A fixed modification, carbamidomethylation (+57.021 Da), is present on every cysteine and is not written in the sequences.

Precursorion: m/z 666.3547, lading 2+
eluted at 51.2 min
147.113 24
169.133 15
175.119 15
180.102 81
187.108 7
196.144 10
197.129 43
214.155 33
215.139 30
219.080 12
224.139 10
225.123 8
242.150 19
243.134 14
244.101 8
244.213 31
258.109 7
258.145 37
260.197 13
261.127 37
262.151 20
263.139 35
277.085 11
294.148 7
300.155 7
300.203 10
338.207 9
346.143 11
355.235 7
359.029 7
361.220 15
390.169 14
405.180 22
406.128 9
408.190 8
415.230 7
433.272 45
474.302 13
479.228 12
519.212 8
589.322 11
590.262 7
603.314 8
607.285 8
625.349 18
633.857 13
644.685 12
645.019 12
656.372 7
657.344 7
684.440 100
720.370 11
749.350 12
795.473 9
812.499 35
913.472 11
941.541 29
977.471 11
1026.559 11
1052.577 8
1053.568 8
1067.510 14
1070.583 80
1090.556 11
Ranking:
- QLLEQLQANM(+15.99)K [secure]
Modified residues: oxidation on M10; From protein: Alpha-NAC protein, putative (EHI_083250, C4M758); Protein positions: 138-148; Organism: Entamoeba histolytica; Observed mass: 1330.695 Da; Order not shown by the fragments: Q1-L2, E4-Q5
Explained peaks: {"214.155": "a2", "147.113": "y1", "242.150": "b2", "479.228": "y4", "1026.559": "y9-64", "1090.556": "y9", "913.472": "y8-64", "720.370": "y6", "977.471": "y8", "224.139": "b2-18", "338.207": "b3-17", "225.123": "b2-17", "607.285": "y5", "408.190": "y3", "656.372": "y6-64", "590.262": "y5-17", "294.148": "y2", "415.230": "y4-64", "355.235": "b3", "657.344": "precursor-18^2"}
Probably co-isolated: LM(+15.99)EEQPLLVSR, charge 2, m/z 665.86; its peaks: y1 175.119, b2 261.127, y2 262.151, y3 361.220, b3 390.169, y4 474.302, b4 519.212, y6 684.440, y7 812.499, y8 941.541, y9 1070.583

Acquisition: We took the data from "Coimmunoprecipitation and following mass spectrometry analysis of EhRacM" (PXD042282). This sample is of Entamoeba histolytica HM-1:IMSS origin. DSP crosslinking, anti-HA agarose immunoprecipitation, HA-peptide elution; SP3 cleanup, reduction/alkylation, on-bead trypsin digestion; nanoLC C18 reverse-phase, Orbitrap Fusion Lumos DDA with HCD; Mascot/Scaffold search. The sample: strain: HM-1:IMSS; material: trophozoites; genotype: empty vector (pEhEx-HA mock); treatment: DSP crosslinking; medium: BIS medium; extract: anti-HA co-immunoprecipitation eluate. Digestion was done with trypsin. Instrument | Orbitrap Fusion Lumos.